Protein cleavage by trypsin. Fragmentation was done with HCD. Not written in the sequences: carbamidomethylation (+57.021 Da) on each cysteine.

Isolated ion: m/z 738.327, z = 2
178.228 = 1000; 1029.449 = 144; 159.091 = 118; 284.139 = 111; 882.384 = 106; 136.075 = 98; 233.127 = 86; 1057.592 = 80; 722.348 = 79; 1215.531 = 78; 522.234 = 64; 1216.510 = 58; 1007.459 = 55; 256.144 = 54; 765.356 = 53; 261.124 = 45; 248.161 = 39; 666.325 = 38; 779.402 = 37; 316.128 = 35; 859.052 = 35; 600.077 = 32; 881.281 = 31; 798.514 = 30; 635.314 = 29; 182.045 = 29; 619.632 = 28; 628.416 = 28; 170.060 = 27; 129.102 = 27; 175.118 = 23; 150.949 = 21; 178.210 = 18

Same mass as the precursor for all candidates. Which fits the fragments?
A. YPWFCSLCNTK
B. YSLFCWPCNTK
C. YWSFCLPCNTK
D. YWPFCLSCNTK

Answer: A

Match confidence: high
Fragment annotation: y1-H2O at 129.102, immonium Y at 136.075, immonium W at 159.091, a2 at 233.127, y2 at 248.161, b2 at 261.124, y4 at 522.234, y5 at 635.314, y6 at 722.348, y7 at 882.384, y8 at 1029.449, y9 at 1215.531